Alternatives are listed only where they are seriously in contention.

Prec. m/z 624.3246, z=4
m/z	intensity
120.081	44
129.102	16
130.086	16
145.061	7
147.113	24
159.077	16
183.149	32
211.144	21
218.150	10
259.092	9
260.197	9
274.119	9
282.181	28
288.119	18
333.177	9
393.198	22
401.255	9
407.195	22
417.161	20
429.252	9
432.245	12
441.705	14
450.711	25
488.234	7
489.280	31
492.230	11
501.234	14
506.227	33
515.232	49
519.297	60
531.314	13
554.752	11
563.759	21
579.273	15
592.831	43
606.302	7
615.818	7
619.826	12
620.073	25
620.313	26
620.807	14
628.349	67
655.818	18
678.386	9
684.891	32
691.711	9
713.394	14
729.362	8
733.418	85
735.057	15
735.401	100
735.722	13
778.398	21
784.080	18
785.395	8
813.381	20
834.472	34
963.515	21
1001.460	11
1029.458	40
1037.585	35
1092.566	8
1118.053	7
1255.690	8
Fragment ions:
y1 +K 147.113
y2 +I 260.197
y8 713.394
y11 +PAR 1037.585
y11^2+ 519.297
y12^2+ +F 592.831
y13 +A 1255.690
y13^2+ 628.349
y14^2+ +L 684.891
y15^2+ +P 733.418
y15^3+ 489.280
y21^3+ 735.057
y22^3+ +F 784.080
b2 +GS 145.061
b5 +FMR 579.273
b7 +PH 813.381
b7^2+ 407.195
b8^2+ +S 450.711
b9 +E 1029.458
b9^2+ 515.232
b10^2+ +P 563.759
b12^2+ +LA 655.818
b22^2+ 1118.053
y1-H2O 129.102
y1-NH3 130.086
b3-H2O 274.119
b8-H2O^2+ 441.705
b9-H2O^2+ 506.227
b10-H2O^2+ 554.752
a9 1001.460
p-H2O^4+ 619.826
p-NH3^4+ 620.073
internal-PL-CO 183.149
internal-PL 211.144
internal-PLA 282.181
internal-PLAF 429.252
imm(F) 120.081
Plausible peptides:
1. GSFMRPHSEPLAFPARPGGAGNIK	0.99
Modifications: none
Formula: C111H172N34O30S
Calculated mass: 2493.2699 Da
Precursor error: -0.3 ppm
Explained intensity: 68%
Source protein: Heat shock protein beta-7 (HSPB7, Q9UBY9)
Position in protein: 53-76
Protein's organism: Homo sapiens
Residues the ladder does not order: G1-S2, M4-R5, P6-H7, P14-R16, P17-N22

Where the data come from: Species sampled: Homo sapiens. The experiment used HCD for fragmentation.